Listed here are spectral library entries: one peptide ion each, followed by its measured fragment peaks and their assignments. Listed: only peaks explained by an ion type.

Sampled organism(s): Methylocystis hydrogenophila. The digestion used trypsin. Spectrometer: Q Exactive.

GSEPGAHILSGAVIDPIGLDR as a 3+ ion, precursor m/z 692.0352
145.061   2 [b2]
171.113   2 [internal-AV]
175.119   10 [y1]
183.149   6 [internal-PI-CO]
185.092   1 [internal-DP-CO]
185.165   3 [internal-VI-CO]
201.124   2 [internal-LS]
211.144   2 [internal-PI]
213.087   1 [internal-DP]
213.160   2 [internal-VI]
216.097   2 [internal-SGA]
229.118   3 [internal-ID]
256.093   4 [b3-H2O]
273.120   1 [y2-NH3]
274.103   1 [b3]
287.171   1 [y5++]
290.145   2 [y2]
315.165   1 [internal-SGAV]
326.172   1 [internal-IDP]
328.187   2 [internal-VID]
335.698   24 [y6++]
363.177   3 [internal-PGAH]
393.211   3 [y7++]
403.226   3 [y3]
443.225   1 [y4-NH3]
460.251   20 [y4]
476.264   4 [internal-PGAHI]
496.274   1 [internal-PIGLD]
530.264   4 [b12-H2O++]
539.271   6 [b12++]
573.336   8 [y5]
579.799   2 [b13-H2O++]
588.804   2 [b13++]
636.268   3 [b7]
652.378   3 [y6-H2O]
653.367   3 [y6-NH3]
670.388   100 [y6]
721.364   2 [a8]
749.355   6 [b8]
767.405   2 [y7-H2O]
785.414   38 [y7]
844.433   1 [b9-H2O]
862.444   7 [b9]
898.499   26 [y8]
901.004   4 [y18++]
931.462   1 [b10-H2O]
949.472   3 [b10]
988.475   2 [b11-H2O]
997.567   4 [y9]
1006.499   4 [b11]
1049.535   3 [a12]
1059.521   3 [b12-H2O]
1077.531   33 [b12]
1125.627   2 [y11]
1148.603   2 [a13]
1158.589   2 [b13-H2O]
1176.601   24 [b13]
1212.650   2 [y12]
1289.680   2 [b14]
1325.749   2 [y13]
1404.718   4 [b15]
Match confidence: 0.99

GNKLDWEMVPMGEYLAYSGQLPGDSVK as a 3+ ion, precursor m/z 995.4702
229.100   7 [internal-PM]
242.149   6 [internal-QL]
270.108   6 [internal-PGD]
273.119   3 [internal-SGQ]
286.124   3 [internal-PMG]
316.128   3 [internal-WE]
333.214   8 [y3]
357.140   3 [internal-PGDS]
413.250   3 [b4]
415.163   20 [internal-PMGE]
431.156   4 [internal-DWE]
447.168   3 [internal-WEM]
456.210   5 [internal-PGDSV]
505.261   4 [y5]
528.281   6 [b5]
562.198   4 [internal-DWEM]
578.228   11 [internal-PMGEY]
584.303   4 [y6-H2O]
602.315   100 [y6]
691.313   14 [internal-PMGEYL]
714.356   5 [b6]
715.400   22 [y7]
744.340   3 [b13++]
826.428   5 [y8-NH3]
882.421   3 [b15++]
900.480   39 [y9]
947.461   4 [y18-H2O++]
956.459   8 [y18++]
969.488   3 [y10-H2O]
970.483   4 [y10-NH3]
974.439   10 [b8]
987.510   51 [y10]
1045.516   6 [a9]
1055.501   4 [b9-H2O]
1056.483   5 [b9-NH3]
1073.509   38 [b9]
1132.572   5 [y11-H2O]
1150.575   50 [y11]
1204.583   3 [y12-NH3]
1221.614   43 [y12]
1301.621   4 [b11]
1334.698   12 [y13]
1487.669   9 [b13]
1497.758   6 [y14]
1650.723   3 [b14]
1651.739   4 [b14 13C]
1683.829   4 [y16]
1763.823   4 [b15]
1834.837   3 [b16]
1911.928   2 [y18]
Match confidence: 0.90

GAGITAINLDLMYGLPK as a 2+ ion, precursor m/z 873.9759
129.066   6 [b2]
129.102   38 [y1-H2O]
130.086   15 [y1-NH3]
136.076   22 [imm. Y]
143.118   50 [internal-GI-CO]
147.113   27 [y1]
157.134   7 [internal-AI-CO]
171.113   5 [internal-GI]
173.092   10 [internal-TA]
185.128   12 [internal-AI]
186.088   39 [b3]
187.144   6 [internal-IT-CO]
197.129   6 [internal-IT-H2O]
215.139   6 [internal-IT]
226.155   15 [y2-H2O]
228.135   16 [internal-IN]
242.151   5 [internal-AGI]
244.166   80 [y2]
254.151   21 [internal-GIT-H2O]
268.164   6 [internal-GLP]
271.176   67 [a4]
272.161   14 [internal-GIT]
286.176   18 [internal-ITA]
299.172   28 [b4]
343.161   6 [internal-NLD]
343.200   12 [internal-AGIT]
357.250   14 [y3]
372.223   14 [a5]
400.220   19 [b5]
414.274   26 [y4]
443.261   25 [a6]
453.248   36 [b6-H2O]
471.256   36 [b6]
566.329   6 [b7-H2O]
577.337   33 [y5]
708.375   20 [y6]
821.464   25 [y7]
865.458   5 [precursor-NH3++]
936.487   57 [y8]
1049.567   41 [y9]
1146.581   6 [y10-NH3]
1163.614   100 [y10]
1276.703   67 [y11]
1347.737   39 [y12]
1448.778   79 [y13]
Match confidence: 0.99

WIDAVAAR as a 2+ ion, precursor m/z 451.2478
72.081   20 [imm. V]
86.097   67 [imm. L/I]
88.040   4 [imm. D]
115.087   2 [internal-AA-CO]
143.081   3 [internal-AA]
143.118   5 [internal-AV-CO]
158.093   3 [y1-NH3]
159.077   3 [internal-DA-CO]
159.092   50 [imm. W]
171.113   3 [internal-AV]
175.119   20 [y1]
187.071   4 [internal-DA]
246.156   1 [y2]
272.176   71 [a2]
286.140   4 [internal-DAV]
300.169   11 [b2]
317.193   12 [y3]
357.176   2 [internal-DAVA]
399.231   1 [y4-NH3]
416.261   9 [y4]
442.734   6 [precursor-NH3++]
487.298   31 [y5]
585.299   1 [b5]
602.325   100 [y6]
715.409   27 [y7]
Match confidence: 0.99

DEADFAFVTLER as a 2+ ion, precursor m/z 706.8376
102.055   8 [imm. E]
120.081   40 [imm. F]
159.078   3 [internal-AD-CO]
173.129   4 [internal-VT-CO]
175.119   25 [y1]
187.072   4 [internal-AD]
201.125   3 [internal-VT]
215.139   3 [internal-TL]
217.082   54 [a2]
219.113   4 [internal-FA]
245.077   100 [b2]
263.102   3 [internal-DF]
287.136   3 [y2-NH3]
298.104   3 [b3-H2O]
304.162   8 [y2]
316.114   19 [b3]
334.139   9 [internal-ADF]
413.129   4 [b4-H2O]
417.245   4 [y3]
431.142   23 [b4]
501.263   3 [y4-NH3]
518.294   33 [y4]
578.210   3 [b5]
617.362   32 [y5]
649.249   4 [b6]
764.430   69 [y6]
835.469   58 [y7]
982.535   42 [y8]
1097.563   37 [y9]
1168.601   26 [y10]
Match confidence: 0.99